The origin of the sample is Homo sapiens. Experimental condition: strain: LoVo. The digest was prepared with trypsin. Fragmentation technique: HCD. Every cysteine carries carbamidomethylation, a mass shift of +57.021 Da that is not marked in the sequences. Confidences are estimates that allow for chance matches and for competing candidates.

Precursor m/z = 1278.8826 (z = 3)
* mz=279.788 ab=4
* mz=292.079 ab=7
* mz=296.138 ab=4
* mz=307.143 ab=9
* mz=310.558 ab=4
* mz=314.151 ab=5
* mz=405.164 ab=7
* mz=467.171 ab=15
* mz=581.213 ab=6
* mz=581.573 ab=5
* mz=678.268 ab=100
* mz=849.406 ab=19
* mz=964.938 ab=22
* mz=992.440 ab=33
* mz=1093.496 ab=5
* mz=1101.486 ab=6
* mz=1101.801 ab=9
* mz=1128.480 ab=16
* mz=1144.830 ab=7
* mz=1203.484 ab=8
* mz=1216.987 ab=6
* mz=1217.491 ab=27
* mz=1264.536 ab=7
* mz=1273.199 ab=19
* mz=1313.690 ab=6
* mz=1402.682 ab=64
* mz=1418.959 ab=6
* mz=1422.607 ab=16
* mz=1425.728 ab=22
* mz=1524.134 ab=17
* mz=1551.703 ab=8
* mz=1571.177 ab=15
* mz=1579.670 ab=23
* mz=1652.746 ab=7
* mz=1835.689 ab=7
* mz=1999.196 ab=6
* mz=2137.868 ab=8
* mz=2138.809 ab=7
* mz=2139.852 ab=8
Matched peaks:
* 292.079 = b2
* 296.138 = internal GTH
* 307.143 = y2
* 405.164 = b3
* 467.171 = y3
* 581.213 = y4
* 678.268 = y5
* 849.406 = y15(2+)
* 992.440 = y8
* 1128.480 = b9
* 1216.987 = b20(2+)
* 1273.199 = precursor-17(3+)
* 1402.682 = y12
* 1422.607 = y24(2+)
* 2137.868 = b17
Putative peptide: MCLESLQEHCNNLYDDDGTHPSLISNLPNCCK
Confidence: 0.90
Mods: only the fixed ones
Formula: C156H244N46O57S5
Calculated mass: 3833.6212 Da
Bonds covered: 11 of 31